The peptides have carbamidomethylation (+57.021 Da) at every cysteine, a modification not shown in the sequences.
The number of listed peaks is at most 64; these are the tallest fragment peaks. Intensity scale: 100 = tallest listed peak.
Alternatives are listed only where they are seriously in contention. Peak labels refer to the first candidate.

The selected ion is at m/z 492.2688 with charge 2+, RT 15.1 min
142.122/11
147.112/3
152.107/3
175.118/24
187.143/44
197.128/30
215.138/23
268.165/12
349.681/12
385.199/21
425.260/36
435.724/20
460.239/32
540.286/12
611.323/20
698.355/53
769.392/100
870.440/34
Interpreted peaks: 175.118: y1 +R, 425.260: y3 +HL, 540.286: y4 +D, 611.323: y5 +A, 698.355: y6 +S, 349.681: y6++, 769.392: y7 +A, 385.199: y7++, 870.440: y8 +T, 435.724: y8++, 215.138: b2 +LT, 197.128: b2-H2O, 268.165: b3-H2O, 187.143: a2
Possible identities:
- LTASADHLR	0.99
Modified residues: none
Elemental formula: C41H70N14O14
Monoisotopic mass: 982.5196 Da
Bonds covered: 7 of 8
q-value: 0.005
Neutral mass: 982.523 Da

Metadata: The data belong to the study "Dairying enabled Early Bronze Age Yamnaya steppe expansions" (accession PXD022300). Sample conditions: organism: Homo sapiens; material: dental calculus (ancient). Proteolysis was carried out with trypsin. Mass spectrometer: Q Exactive HF.